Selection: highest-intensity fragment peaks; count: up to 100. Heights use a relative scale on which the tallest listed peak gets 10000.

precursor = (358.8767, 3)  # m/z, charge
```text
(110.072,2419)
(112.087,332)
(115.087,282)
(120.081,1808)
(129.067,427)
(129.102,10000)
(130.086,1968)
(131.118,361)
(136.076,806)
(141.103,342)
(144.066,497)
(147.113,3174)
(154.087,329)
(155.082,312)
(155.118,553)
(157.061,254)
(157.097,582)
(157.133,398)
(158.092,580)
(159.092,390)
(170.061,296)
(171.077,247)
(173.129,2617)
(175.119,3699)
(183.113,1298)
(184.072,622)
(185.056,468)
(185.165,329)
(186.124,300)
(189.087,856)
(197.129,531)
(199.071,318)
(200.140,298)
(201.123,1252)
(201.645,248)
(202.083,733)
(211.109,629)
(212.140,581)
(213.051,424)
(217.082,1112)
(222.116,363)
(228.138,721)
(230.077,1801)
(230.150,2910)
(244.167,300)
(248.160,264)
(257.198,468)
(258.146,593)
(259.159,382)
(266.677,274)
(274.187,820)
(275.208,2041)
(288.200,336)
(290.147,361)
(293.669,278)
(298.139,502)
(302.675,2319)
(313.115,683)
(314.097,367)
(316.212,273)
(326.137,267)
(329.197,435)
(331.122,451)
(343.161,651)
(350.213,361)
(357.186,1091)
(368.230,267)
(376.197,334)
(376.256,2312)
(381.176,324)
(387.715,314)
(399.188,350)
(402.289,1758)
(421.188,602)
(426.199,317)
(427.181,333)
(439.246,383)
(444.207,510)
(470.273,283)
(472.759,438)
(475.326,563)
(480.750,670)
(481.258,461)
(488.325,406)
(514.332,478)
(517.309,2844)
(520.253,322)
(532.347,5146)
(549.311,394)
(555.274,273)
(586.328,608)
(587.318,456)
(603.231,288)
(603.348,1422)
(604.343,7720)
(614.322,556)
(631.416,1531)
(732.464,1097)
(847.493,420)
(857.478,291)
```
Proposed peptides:
1) LNDTVGVTKK, probability 99%
Chemical formula: C46H83N13O16
Source protein: Laminin subunit alpha-3 (LAMA3, Q16787)
Position in protein: 2750-2759
Taxon: Homo sapiens
Stretches of unproven order: L1-N2
Ions assigned:
- y1-H2O+, 129.10
- y5+, 532.35
- y1+, 147.11
- y3+, 376.26
- y2+, 275.21
- y1-NH3+, 130.09
- y6+, 631.42
- y7+, 732.46
- b2+, 228.14
- b3+, 343.16
- b2-NH3+, 211.11
- int(TVG), 258.15
- y4+, 475.33
- b4+, 444.21
- y5-H2O+, 514.33
- y2-H2O+, 257.20
- y9-NH3++, 472.76
- y8+, 847.49
- b4-NH3+, 427.18
- b4-H2O+, 426.20
- a2+, 200.14
- y5++, 266.68
- y6++, 316.21
- b3-NH3+, 326.14

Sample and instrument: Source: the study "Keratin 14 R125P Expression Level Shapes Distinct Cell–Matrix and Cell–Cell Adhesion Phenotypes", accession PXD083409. Species sampled: Homo sapiens. Sample conditions: material: integrin adhesion complexes from keratinocytes; time: 72 h culture; extract: DTBP-crosslinked integrin adhesion complex isolation, in-gel trypsin digestion. Protein digestion was performed with trypsin. For these measurements the instrument was Q Exactive HF.